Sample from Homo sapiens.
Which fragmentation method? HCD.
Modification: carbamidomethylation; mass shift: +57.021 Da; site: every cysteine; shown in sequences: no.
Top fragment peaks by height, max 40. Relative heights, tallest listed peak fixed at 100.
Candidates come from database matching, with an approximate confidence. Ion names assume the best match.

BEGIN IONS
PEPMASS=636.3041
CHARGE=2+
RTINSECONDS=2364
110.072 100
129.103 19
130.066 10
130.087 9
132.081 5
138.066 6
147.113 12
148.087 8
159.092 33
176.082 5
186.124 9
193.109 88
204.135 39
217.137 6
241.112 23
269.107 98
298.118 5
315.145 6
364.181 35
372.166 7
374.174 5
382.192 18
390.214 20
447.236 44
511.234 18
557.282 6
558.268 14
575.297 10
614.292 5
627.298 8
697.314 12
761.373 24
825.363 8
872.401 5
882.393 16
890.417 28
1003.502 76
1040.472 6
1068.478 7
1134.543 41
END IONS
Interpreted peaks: y1 +K (147.11), y2 +G (204.14), y3 +W (390.21), y4 +G (447.24), y5 +Q (575.30), y6 +W (761.37), y7 +E (890.42), y8 +I (1003.50), y9 +M (1134.54), b2 +HM (269.11), b3 +I (382.19), b4 +E (511.23), b5 +W (697.31), b7 +QG (882.39), b8 +W (1068.48), y1-H2O (129.10), y1-NH3 (130.09), y2-H2O (186.12), y5-NH3 (558.27), y7-H2O (872.40), b3-H2O (364.18), a2 (241.11), a8 (1040.47), p-H2O^2 (627.30), internal WQ (315.15), internal WQG (372.17), internal MIE (374.17), imm. H (110.07), imm. W (159.09)
Peptide: HMIEWQGWGK
Estimated probability: 99%
Mods: none
Formula: C59H82N16O14S
Protein's organism: Homo sapiens